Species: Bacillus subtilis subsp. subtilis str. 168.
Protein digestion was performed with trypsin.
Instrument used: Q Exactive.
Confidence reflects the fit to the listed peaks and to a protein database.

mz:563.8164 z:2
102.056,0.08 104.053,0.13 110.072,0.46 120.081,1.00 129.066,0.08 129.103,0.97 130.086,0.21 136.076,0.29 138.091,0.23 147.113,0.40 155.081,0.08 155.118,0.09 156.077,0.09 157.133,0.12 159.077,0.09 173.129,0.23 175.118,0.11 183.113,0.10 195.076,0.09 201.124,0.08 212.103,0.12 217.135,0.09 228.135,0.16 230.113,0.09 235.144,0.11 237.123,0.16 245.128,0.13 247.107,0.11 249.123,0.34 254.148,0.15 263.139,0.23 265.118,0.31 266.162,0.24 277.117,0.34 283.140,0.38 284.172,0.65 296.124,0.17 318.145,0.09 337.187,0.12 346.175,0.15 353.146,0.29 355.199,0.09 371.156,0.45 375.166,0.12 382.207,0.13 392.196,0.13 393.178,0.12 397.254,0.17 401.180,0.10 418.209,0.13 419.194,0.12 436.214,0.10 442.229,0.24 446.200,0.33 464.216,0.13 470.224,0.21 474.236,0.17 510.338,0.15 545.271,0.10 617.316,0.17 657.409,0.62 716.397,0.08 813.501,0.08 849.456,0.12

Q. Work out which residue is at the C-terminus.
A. Lysine [K].

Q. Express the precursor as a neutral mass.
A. Taking the proton mass 1.00728 off the m/z and then multiplying by 2 gives 1125.618 Da.

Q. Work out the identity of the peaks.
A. y1+ +K at 147.11, y2+ +H at 284.17, y3+ +I at 397.25, y4+ +L at 510.34, y5+ +F at 657.41, y7+ +GV at 813.50, b4+ at 371.16, b5+ +V at 470.22, y1-H2O+ at 129.10, y1-NH3+ at 130.09, y2-H2O+ at 266.16, b2-H2O+ at 195.08, b3-H2O+ at 296.12, b4-H2O+ at 353.15, a5+ at 442.23, H immonium at 110.07, F immonium at 120.08

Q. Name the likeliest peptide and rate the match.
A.
- [Gln->pyro-Glu]-QTTGVFLIHK, probability 99%

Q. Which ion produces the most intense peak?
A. Peak m/z 120.081 -> F immonium: the immonium ion of phenylalanine.